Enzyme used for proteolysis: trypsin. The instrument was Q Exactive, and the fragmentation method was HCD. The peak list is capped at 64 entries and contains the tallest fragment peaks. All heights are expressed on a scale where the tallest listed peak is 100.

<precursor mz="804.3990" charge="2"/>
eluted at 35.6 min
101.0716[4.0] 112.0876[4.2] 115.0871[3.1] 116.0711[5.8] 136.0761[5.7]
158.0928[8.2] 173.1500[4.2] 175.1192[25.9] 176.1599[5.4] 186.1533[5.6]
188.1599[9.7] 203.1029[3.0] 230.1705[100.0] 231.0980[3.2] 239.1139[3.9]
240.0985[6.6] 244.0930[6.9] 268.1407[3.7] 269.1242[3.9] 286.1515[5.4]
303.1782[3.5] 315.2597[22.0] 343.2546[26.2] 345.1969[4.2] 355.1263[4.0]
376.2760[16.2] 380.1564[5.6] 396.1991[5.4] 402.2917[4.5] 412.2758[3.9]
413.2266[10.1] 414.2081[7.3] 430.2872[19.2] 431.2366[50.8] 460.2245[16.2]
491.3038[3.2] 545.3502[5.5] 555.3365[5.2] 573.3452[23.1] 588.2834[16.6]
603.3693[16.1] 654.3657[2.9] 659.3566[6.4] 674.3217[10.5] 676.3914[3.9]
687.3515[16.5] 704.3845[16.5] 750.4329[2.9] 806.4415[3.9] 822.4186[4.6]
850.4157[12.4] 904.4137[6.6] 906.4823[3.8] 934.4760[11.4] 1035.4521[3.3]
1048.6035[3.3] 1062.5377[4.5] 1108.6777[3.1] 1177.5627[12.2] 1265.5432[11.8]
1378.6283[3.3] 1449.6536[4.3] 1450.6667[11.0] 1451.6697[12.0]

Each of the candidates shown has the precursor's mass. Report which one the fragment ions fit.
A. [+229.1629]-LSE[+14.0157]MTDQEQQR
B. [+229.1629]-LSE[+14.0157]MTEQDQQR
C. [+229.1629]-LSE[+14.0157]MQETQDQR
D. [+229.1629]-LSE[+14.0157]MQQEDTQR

B, namely [+229.1629]-LSE[+14.0157]MTEQDQQR. Totals of matched b and y ions: 11 for A, 14 for B, 10 for C and 9 for D.

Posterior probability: 0.90
Peaks accounted for:
| m/z | ion |
|---|---|
| 175.12 | y1 |
| 303.18 | y2 |
| 431.24 | y3 |
| 674.32 | y5 |
| 904.41 | y7 |
| 1035.45 | y8 |
| 1265.54 | y10 |
| 343.25 | b1 |
| 430.29 | b2 |
| 573.35 | b3 |
| 704.38 | b4 |
| 934.48 | b6 |
| 1062.54 | b7 |
| 1177.56 | b8 |
| 158.09 | y1-NH3 |
| 286.15 | y2-NH3 |
| 413.23 | y3-H2O |
| 414.21 | y3-NH3 |
| 412.28 | b2-H2O |
| 555.34 | b3-H2O |
| 315.26 | a1 |
| 402.29 | a2 |
| 545.35 | a3 |
| 676.39 | a4 |
| 906.48 | a6 |
| 203.10 | internal SE[+14.0157]-CO |
| 231.10 | internal SE[+14.0157] |
| 244.09 | internal QD |
| 101.07 | imm. Q |
| 112.09 | imm. R-NH3 |
| 230.17 | whole tag |